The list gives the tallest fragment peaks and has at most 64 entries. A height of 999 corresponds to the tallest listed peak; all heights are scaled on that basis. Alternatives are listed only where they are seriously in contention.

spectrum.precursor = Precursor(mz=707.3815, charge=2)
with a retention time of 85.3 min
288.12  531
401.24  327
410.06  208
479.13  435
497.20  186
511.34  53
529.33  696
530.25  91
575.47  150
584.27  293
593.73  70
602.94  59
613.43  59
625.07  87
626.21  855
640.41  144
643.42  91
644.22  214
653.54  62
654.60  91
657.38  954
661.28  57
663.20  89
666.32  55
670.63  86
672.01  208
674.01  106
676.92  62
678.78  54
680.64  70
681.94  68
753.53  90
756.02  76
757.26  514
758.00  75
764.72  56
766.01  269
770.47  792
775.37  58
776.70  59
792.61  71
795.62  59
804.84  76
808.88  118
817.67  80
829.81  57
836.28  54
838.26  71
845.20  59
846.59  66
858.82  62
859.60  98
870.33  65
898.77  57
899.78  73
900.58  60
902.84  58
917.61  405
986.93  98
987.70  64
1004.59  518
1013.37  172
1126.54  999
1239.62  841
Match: [Formyl]-FAYSFLQQLIR (confidence 0.90)
Modified residues: formylation on the N-terminus
Formula: C68H100N16O17
Share of listed intensity explained: 74%
Measured neutral mass: 1412.748 Da
Stretches of unproven order: F1-A2
Annotated peaks:
- 288.12: y2
- 401.24: y3
- 410.06: b3
- 479.13: b4-H2O
- 497.20: b4
- 511.34: y4-H2O
- 529.33: y4
- 530.25: y4 isotope
- 575.47: y9-H2O++
- 584.27: y9++
- 626.21: b5-H2O
- 640.41: y5-NH3
- 644.22: b5
- 657.38: y5
- 753.53: y6-NH3
- 757.26: b6
- 770.47: y6
- 917.61: y7
- 1004.59: y8
- 1013.37: b8
- 1126.54: b9
- 1239.62: b10

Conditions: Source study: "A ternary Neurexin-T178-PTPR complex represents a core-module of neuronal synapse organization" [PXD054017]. The study's record names Mus musculus and Rattus norvegicus. Recorded for this sample: material: brain membrane fraction; treatment: affinity purification with anti-GBRG2; method: Orbitrap Elite, CID top10. The digest was prepared with trypsin. MS2 resolution: low (0.5 m/z tolerance).